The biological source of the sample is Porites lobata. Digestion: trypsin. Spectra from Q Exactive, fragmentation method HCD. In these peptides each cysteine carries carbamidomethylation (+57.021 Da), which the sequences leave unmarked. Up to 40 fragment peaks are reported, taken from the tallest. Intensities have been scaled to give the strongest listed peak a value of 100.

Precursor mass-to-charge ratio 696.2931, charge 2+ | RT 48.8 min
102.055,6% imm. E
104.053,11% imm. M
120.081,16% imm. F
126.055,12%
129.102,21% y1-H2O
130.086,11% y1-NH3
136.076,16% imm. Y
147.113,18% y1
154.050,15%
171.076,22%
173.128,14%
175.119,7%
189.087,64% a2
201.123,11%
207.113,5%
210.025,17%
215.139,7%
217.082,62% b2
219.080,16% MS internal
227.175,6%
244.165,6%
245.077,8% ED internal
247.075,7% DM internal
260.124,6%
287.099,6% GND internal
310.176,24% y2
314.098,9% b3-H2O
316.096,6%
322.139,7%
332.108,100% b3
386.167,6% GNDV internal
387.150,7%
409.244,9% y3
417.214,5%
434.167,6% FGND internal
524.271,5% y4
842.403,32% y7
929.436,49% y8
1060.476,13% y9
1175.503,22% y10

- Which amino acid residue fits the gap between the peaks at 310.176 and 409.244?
  The separation is 99.068, consistent with valine (V) at residue mass 99.068.

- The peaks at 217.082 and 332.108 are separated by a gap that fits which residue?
  The residue matching the gap of 115.026 is aspartate (D), residue mass 115.027.

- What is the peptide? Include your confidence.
  SEDMSFGNDVYK
Chance of being right: 0.99

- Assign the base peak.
  Peak m/z 332.108 -> b3: the first 3 residues (SED), charge 1+.

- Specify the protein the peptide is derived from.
  mRNA (guanine-N(7))-methyltransferase (PLOB_00042039, A0ABN8PEA3), residues 269 to 280.

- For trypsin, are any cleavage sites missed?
  No missed cleavages.